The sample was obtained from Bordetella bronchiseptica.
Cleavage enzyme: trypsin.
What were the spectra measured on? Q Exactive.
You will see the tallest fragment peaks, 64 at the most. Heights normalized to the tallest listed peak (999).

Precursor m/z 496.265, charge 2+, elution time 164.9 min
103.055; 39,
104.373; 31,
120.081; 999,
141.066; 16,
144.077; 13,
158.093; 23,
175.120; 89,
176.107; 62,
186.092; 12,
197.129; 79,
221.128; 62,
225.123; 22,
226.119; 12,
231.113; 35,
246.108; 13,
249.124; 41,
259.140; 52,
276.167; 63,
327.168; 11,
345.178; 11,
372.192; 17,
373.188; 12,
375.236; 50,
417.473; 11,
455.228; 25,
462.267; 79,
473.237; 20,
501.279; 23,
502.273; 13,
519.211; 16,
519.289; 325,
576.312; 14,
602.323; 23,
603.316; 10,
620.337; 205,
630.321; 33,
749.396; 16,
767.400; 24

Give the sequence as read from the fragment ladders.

The precursor, m/z 496.265 with charge state 2+, has neutral mass 990.515 Da.

y-ion ladder, read starting at the C-terminus, from H2O plus a proton (19.018):
y1 175.120: +156.102 = R
y2 276.167: +101.047 = T
y3 375.236: +99.069 = V
y4 462.267: +87.031 = S
y5 519.289: +57.022 = G
y6 620.337: +101.048 = T
y7 767.400: +147.063 = F
Subtracting the last y ion from MH+: 224.12 = an unresolved gap

b ions: N-terminus first, starting mass one proton (1.007):
b? 225.123: +224.116 = an unresolved gap
b? 372.192: +147.069 = F
b? 473.237: +101.045 = T

These steps get as far as <224.116>FTGSVTR, leaving the gaps open.

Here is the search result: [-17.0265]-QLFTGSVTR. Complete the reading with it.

The gap of 224.116 is [-17.0265]-QL, calculated 224.116.
Its calculated mass is 990.513 Da, and the precursor gives 990.515.

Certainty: 99%
Fragment ions: 120.081 = Imm-F, 158.093 = y1-NH3, 175.120 = y1, 197.129 = a2, 221.128 = int(FT-CO), 225.123 = b2, 231.113 = int(FT-H2O), 246.108 = int(TGS), 249.124 = int(FT), 259.140 = y2-NH3, 276.167 = y2, 345.178 = int(TGSV), 372.192 = b3, 375.236 = y3, 455.228 = b4-H2O, 462.267 = y4, 473.237 = b4, 501.279 = y5-H2O, 519.289 = y5, 602.323 = y6-H2O, 620.337 = y6, 749.396 = y7-H2O, 767.400 = y7